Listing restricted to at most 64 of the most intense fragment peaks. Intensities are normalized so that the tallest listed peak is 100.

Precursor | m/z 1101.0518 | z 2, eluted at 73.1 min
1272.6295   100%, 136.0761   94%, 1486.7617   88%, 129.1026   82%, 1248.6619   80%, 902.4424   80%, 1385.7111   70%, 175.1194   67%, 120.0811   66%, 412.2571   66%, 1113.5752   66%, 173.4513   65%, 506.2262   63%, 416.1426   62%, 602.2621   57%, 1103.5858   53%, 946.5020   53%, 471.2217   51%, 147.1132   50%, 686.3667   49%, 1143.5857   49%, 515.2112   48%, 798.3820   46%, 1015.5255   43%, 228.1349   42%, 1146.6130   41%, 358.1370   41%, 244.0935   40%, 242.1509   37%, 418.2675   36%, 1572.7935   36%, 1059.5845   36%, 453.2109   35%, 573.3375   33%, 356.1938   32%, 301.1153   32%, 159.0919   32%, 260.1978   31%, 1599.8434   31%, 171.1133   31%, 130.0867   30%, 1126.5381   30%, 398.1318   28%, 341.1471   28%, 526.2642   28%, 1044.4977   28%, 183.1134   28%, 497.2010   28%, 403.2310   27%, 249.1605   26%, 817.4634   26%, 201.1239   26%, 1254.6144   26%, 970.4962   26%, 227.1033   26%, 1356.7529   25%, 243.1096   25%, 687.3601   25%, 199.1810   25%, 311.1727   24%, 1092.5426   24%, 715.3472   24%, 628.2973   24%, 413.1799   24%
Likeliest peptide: IGGQDMLTIEQISEHMSAIK
Estimated confidence: very strong, 99%
Modifications: none
Formula: C93H157N25O32S2
Backbone bonds with an ion: 15 of 19
Neutral mass: 2200.089 Da
Interpreted peaks:
1272.6295   100% "y11", 136.0761   94% "?", 1486.7617   88% "y13", 129.1026   82% "y1-H2O", 1248.6619   80% "?", 902.4424   80% "y8", 1385.7111   70% "y12", 175.1194   67% "?", 120.0811   66% "?", 412.2571   66% "?", 1113.5752   66% "?", 173.4513   65% "?", 506.2262   63% "?", 416.1426   62% "?", 602.2621   57% "b6", 1103.5858   53% "?", 946.5020   53% "?", 471.2217   51% "b5", 147.1132   50% "y1", 686.3667   49% "y6", 1143.5857   49% "y10", 515.2112   48% "?", 798.3820   46% "b8-H2O", 1015.5255   43% "y9", 228.1349   42% "b3", 1146.6130   41% "?", 358.1370   41% "internal GGQD", 244.0935   40% "internal QD", 242.1509   37% "internal QI", 418.2675   36% "y4", 1572.7935   36% "?", 1059.5845   36% "?", 453.2109   35% "b5-H2O", 573.3375   33% "?", 356.1938   32% "b4", 301.1153   32% "internal GQD", 159.0919   32% "?", 260.1978   31% "y2", 1599.8434   31% "y14", 171.1133   31% "b2", 130.0867   30% "y1-NH3", 1126.5381   30% "?", 398.1318   28% "?", 341.1471   28% "?", 526.2642   28% "?", 1044.4977   28% "?", 183.1134   28% "internal IS-H2O", 497.2010   28% "?", 403.2310   27% "?", 249.1605   26% "?", 817.4634   26% "?", 201.1239   26% "internal IS", 1254.6144   26% "y11-H2O", 970.4962   26% "?", 227.1033   26% "?", 1356.7529   25% "?", 243.1096   25% "internal GGQ", 687.3601   25% "?", 199.1810   25% "?", 311.1727   24% "?", 1092.5426   24% "prec-NH3^2", 715.3472   24% "b7", 628.2973   24% "?", 413.1799   24% "?"

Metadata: Sample conditions: organism: mouse cecal microbiota; treatment: 100% U-13C glucose labelling; medium: deoxygenated M9 medium with 0.3 g/L sodium thioglycolate; setting: anaerobic incubation. Digestion enzyme: trypsin. The instrument was Orbitrap Fusion Lumos, and the fragmentation method was HCD.